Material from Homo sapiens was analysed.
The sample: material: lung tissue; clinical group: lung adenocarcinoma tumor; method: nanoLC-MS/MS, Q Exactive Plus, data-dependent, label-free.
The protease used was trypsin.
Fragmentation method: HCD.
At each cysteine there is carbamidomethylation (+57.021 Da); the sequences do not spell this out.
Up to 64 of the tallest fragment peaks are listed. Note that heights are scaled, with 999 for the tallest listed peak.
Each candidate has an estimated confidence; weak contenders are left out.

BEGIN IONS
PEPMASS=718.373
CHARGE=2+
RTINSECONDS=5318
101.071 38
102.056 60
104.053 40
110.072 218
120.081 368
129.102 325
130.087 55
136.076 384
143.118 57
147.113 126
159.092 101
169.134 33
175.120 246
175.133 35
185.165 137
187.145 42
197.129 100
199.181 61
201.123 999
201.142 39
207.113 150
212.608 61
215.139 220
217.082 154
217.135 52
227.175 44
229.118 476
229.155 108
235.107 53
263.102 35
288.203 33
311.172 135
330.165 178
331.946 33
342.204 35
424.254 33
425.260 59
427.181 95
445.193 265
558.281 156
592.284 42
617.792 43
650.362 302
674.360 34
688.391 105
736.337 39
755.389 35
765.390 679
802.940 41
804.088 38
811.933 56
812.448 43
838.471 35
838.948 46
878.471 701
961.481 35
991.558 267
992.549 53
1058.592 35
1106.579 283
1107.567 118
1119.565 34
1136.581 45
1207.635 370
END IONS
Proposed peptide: DITDLIN(deam)NTFIR
Estimated probability: 0.98
Mods: deamidation on N7
Formula: C63H102N16O22
Calculated monoisotopic mass: 1434.7355 Da
Share of listed intensity explained: 65%
Protein match: Sortilin (SORT1, Q99523)
Residues: 156-167
Organism: Homo sapiens
Annotated peaks: F immonium (120.081) | y1 (175.120) | int IT-CO (187.145) | int IT-H2O (197.129) | int LI-CO (199.181) | a2 (201.123) | int IT (215.139) | int TD (217.082) | int LI (227.175) | b2 (229.118) | y2 (288.203) | b3 (330.165) | int DLI (342.204) | b4-H2O (427.181) | b4 (445.193) | b5 (558.281) | y5 (650.362) | y6 (765.390) | y7 (878.471) | y8 (991.558) | y9 (1106.579) | y10 (1207.635)